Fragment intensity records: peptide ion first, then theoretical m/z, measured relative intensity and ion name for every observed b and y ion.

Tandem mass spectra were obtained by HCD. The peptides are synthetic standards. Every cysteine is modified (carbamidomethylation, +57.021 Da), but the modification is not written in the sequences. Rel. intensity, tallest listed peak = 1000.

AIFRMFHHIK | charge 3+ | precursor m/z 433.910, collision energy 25
147.113 / 59 y1
185.128 / 61 b2
199.132 / 10 y3++
244.653 / 7 b4++
260.197 / 56 y2
267.661 / 22 y4++
310.173 / 6 b5++
332.197 / 4 b3
341.195 / 5 y5++
397.256 / 58 y3
406.715 / 4 y6++
452.237 / 18 b7++
484.766 / 21 y7++
488.298 / 15 b4
520.766 / 68 b8++
534.315 / 39 y4
558.300 / 1000 y8++
577.308 / 18 b9++
614.842 / 234 y9++
619.338 / 16 b5
681.383 / 10 y5
766.407 / 30 b6
812.424 / 9 y6
903.466 / 60 b7

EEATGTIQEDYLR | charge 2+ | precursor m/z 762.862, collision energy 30
175.119 / 176 y1
259.092 / 465 b2
288.203 / 98 y2
330.130 / 195 b3
412.201 / 15 y6++
431.177 / 57 b4
451.266 / 285 y3
468.743 / 32 y7++
488.199 / 18 b5
519.267 / 13 y8++
547.777 / 10 y9++
566.293 / 236 y4
598.301 / 49 y10++
633.820 / 26 y11++
695.336 / 420 y5
698.341 / 6 y12++
702.330 / 12 b7
823.394 / 1000 y6
936.479 / 529 y7
1037.526 / 285 y8
1094.548 / 798 y9
1195.595 / 402 y10
1266.632 / 241 y11

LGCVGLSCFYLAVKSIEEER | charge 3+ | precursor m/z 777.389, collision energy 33
171.113 / 103 b2
175.119 / 143 y1
304.162 / 58 y2
331.143 / 584 b3
430.212 / 61 b4
433.204 / 63 y3
487.233 / 37 b5
562.247 / 72 y4
587.327 / 46 y10++
668.859 / 63 y11++
675.331 / 77 y5
742.393 / 61 y12++
762.363 / 297 y6
822.409 / 170 y13++
865.925 / 525 y14++
890.458 / 347 y7
922.467 / 200 y15++
950.977 / 1000 y16++
989.526 / 248 y8
1000.512 / 276 y17++
1060.563 / 386 y9
1109.038 / 120 y19++
1173.647 / 224 y10
1336.711 / 149 y11
1483.779 / 72 y12

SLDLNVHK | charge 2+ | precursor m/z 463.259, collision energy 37
147.113 / 160 y1
201.123 / 677 b2
284.172 / 1000 y2
305.687 / 36 y5++
316.150 / 230 b3
363.201 / 41 y6++
383.240 / 186 y3
497.283 / 222 y4
610.367 / 263 y5
725.394 / 706 y6
838.478 / 13 y7

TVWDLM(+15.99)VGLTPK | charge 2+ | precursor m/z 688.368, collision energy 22
201.123 / 224 b2
244.166 / 178 y2
345.213 / 155 y3
387.203 / 40 b3
437.757 / 12 y8++
458.297 / 19 y4
502.230 / 38 b4
515.319 / 88 y5
588.310 / 1000 y10++
614.387 / 62 y6
615.314 / 19 b5
637.844 / 23 y11++
761.423 / 91 y7
762.349 / 21 b6
861.417 / 36 b7
874.507 / 97 y8
918.439 / 16 b8
989.534 / 187 y9
1031.523 / 47 b9
1132.571 / 60 b10
1175.613 / 531 y10

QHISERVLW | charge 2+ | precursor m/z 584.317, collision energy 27
205.097 / 340 y1
266.125 / 274 b2
318.181 / 156 y2
376.196 / 10 b6++
379.209 / 183 b3
425.730 / 43 b7++
451.758 / 4 y7++
466.241 / 7 b4
482.272 / 216 b8++
520.288 / 388 y8++
573.351 / 144 y4
595.283 / 7 b5
702.393 / 130 y5
751.385 / 10 b6
789.425 / 1000 y6
850.453 / 22 b7
902.509 / 937 y7
963.537 / 51 b8
1039.568 / 15 y8

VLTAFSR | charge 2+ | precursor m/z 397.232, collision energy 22
175.119 / 9 y1
213.160 / 225 b2
240.632 / 4 y4++
262.151 / 12 y2
291.156 / 25 y5++
314.207 / 27 b3
347.698 / 19 y6++
385.245 / 3 b4
409.219 / 84 y3
480.257 / 121 y4
581.304 / 1000 y5
694.388 / 101 y6

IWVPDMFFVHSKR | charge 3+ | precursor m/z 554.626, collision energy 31
175.119 / 69 y1
300.171 / 430 b2
303.214 / 17 y2
313.690 / 6 y5++
387.224 / 12 y6++
390.246 / 54 y3
399.239 / 27 b3
460.759 / 20 y7++
526.279 / 149 y8++
527.305 / 128 y4
583.792 / 73 y9++
626.373 / 106 y5
632.319 / 1000 y10++
681.853 / 345 y11++
773.442 / 118 y6
774.893 / 25 y12++
920.510 / 88 y7
1051.551 / 45 y8
1166.578 / 48 y9
1263.630 / 51 y10